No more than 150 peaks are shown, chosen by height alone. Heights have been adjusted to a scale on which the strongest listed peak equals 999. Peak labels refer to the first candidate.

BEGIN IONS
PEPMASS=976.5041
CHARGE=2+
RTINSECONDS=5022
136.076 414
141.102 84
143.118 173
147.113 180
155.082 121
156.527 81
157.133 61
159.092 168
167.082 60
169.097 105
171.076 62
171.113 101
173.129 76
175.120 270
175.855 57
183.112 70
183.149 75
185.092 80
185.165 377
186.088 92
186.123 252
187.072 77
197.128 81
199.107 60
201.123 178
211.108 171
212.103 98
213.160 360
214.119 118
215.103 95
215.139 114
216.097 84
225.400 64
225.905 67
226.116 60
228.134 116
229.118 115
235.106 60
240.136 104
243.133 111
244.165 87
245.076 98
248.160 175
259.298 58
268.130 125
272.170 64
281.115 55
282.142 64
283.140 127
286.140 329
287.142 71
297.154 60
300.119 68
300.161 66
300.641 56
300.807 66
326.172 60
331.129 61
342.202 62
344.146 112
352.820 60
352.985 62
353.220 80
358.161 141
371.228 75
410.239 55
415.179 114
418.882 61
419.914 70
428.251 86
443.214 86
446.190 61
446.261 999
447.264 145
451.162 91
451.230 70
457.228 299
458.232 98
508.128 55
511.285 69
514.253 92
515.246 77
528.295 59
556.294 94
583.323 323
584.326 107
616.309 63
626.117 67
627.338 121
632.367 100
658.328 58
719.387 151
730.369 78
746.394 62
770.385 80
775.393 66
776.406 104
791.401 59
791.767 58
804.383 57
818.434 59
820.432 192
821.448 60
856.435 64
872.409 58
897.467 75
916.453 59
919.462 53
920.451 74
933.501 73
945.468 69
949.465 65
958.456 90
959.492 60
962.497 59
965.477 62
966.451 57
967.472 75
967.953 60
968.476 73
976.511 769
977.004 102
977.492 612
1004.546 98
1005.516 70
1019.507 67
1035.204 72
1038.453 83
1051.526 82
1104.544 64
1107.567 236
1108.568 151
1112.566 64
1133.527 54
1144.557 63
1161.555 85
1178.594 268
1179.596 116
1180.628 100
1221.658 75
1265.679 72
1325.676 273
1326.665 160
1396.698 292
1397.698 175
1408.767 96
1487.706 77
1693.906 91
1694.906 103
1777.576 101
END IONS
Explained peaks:
446.26	y4
976.51	prec 2+
185.17	a2
213.16	b2
286.14	int. DVA
457.23	b4
1396.70	y14
1325.68	y13
1178.59	y12
1107.57	y11
820.43	y8
147.11	y1
248.16	y2
1397.70	y14 isotope
719.39	y7
1108.57	y11 isotope
447.26	y4 isotope
358.16	int. IED
627.34	b6
1179.60	y12 isotope
415.18	int. EDVA
344.15	int. EDV
632.37	y6
458.23	b4 isotope
1004.55	y10
556.29	b5
428.25	y4-H2O
287.14	int. DVA isotope
1019.51	b10
342.20	b3
528.30	y5-NH3
Top candidate: VIEDVAFACALTSSVPTTK
How sure: 99%
Mods: none; Calculated monoisotopic mass: 1950.9972 Da; Mass error: -1.8 ppm; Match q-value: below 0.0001; From protein: Helicase-like transcription factor (HLTF, Q14527); Protein positions: 434-452; Order not fixed by the main ion series: V1-I2, S14-V15, P16-T17

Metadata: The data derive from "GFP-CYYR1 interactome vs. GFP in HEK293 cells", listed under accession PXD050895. The sample was sourced from Homo sapiens. Sample conditions: strain: HEK293; material: cell lysate; extract: GFP-Trap affinity pull-down. Digestion of the proteins employed trypsin. Acquisition: HCD on Q Exactive HF-X.